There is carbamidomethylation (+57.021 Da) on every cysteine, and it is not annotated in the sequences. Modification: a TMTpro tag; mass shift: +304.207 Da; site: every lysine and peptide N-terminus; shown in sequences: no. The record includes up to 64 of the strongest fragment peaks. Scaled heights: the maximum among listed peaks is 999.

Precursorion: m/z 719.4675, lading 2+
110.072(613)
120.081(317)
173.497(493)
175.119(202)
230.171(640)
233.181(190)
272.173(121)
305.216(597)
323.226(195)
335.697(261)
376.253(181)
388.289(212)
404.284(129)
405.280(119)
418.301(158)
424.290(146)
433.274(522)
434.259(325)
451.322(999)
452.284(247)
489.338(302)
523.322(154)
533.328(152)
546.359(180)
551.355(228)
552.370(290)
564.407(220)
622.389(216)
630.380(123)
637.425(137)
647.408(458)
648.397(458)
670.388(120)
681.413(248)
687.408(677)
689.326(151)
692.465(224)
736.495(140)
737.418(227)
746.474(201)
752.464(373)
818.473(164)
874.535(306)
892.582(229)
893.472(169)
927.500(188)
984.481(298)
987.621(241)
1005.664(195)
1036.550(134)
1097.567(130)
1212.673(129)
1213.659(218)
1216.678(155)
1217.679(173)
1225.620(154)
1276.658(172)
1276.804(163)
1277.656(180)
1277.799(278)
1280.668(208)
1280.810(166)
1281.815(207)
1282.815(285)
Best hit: QLTVQLK
ID confidence: highly likely, 85%
Other candidates: QLTNILK - less likely, 10%
Molecular formula: C53[13C]14H118N12[15N]4O17; Matched intensity: 28%; Cleavages seen: 6 of 6; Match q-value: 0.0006; Protein match: KN motif and ankyrin repeat domain-containing protein 2 (Kank2, Q8BX02); Protein positions: 227-233; Residues the ladder does not order: none
Peaks accounted for (top candidate):
m/z 451.322: y1
m/z 305.216: whole tag
m/z 433.274: b1
m/z 647.408: b3
m/z 874.535: b5
m/z 987.621: b6
m/z 892.582: y5
m/z 692.465: y3
m/z 564.407: y2
m/z 746.474: b4
m/z 1005.664: y6
m/z 546.359: b2
m/z 630.380: b3-NH3
m/z 405.280: a1

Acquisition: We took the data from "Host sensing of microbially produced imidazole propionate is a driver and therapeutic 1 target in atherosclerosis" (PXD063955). The origin of the sample is Mus musculus. The digesting enzyme was trypsin. The measurements used Orbitrap Fusion as the mass spectrometer and HCD for fragmentation.